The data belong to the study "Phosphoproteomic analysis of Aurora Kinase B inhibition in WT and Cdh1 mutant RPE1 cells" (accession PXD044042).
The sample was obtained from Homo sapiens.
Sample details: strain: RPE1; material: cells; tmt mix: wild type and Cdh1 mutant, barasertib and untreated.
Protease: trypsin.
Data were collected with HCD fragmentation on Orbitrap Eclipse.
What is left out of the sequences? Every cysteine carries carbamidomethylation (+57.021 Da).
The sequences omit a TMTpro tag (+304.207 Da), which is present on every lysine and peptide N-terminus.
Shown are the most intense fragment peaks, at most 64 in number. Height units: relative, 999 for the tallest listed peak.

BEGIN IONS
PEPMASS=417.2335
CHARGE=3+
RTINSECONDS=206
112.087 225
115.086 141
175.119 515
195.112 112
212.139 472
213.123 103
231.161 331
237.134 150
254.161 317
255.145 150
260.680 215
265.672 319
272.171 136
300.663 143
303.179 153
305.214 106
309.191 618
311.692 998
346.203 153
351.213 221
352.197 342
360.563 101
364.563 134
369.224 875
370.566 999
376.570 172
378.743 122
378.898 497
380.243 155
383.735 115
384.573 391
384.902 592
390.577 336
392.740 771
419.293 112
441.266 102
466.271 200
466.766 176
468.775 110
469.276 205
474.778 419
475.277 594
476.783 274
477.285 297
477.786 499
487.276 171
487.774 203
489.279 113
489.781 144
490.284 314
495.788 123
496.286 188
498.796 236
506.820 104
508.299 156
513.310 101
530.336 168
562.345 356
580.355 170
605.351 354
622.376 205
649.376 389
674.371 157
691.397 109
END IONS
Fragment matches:
m/z 175.119: y1
m/z 272.171: y2
m/z 369.224: y3
m/z 622.376: y5
m/z 311.692: y5(2+)
m/z 231.161: b1(2+)
m/z 254.161: y2-H2O
m/z 255.145: y2-NH3
m/z 351.213: y3-H2O
m/z 352.197: y3-NH3
m/z 508.299: y4-NH3
m/z 605.351: y5-NH3
m/z 303.179: y5-NH3(2+)
m/z 691.397: y6-H3PO4
m/z 346.203: y6-H3PO4(2+)
m/z 530.336: b2-H3PO4
m/z 265.672: b2-H3PO4(2+)
m/z 384.573: precursor-H3PO4(3+)
m/z 112.087: immonium R-NH3
m/z 305.214: whole tag
Best match: RS(ph)PRPPR - near certain, 99%
Elemental formula: C44[13C]7H90N17[15N]2O15P
Mass error: +0.8 ppm
Intensity explained: 35%
Bonds covered: 5 of 6
Organism: Homo sapiens
Neutral mass: 1248.679 Da